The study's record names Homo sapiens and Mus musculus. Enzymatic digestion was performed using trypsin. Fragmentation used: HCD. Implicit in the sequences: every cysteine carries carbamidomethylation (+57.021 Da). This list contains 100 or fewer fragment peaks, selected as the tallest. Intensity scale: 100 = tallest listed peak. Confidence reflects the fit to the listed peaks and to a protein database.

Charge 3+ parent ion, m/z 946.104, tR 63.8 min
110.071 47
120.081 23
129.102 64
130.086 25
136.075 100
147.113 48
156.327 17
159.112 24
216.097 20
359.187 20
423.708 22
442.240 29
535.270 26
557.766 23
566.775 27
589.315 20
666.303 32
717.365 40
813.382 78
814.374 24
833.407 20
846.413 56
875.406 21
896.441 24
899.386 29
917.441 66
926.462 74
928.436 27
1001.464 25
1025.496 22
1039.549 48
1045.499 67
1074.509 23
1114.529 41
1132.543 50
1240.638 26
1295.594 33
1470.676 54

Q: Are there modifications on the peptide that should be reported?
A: No modifications to list.

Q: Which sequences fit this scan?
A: RAVDFQEAQSYADDNSLLFMETSAK (confidence 0.99)

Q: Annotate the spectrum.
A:
147.113: y1
535.270: y5
666.303: y6
813.382: y7
926.462: y8
1039.549: y9
1240.638: y11
1470.676: y13
442.240: b4
589.315: b5
717.365: b6
359.187: b6(2+)
846.413: b7
423.708: b7(2+)
917.441: b8
1045.499: b9
1132.543: b10
566.775: b10(2+)
1295.594: b11
899.386: b16(2+)
129.102: y1-18
130.086: y1-17
1114.529: b10-18
557.766: b10-18(2+)
216.097: int(QS)
120.081: imm F
136.075: imm Y

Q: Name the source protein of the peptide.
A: Ras-related protein Rab-5A (RAB5A, P20339, Homo sapiens), residues 141 to 165; number of other genes with the same peptide: 1.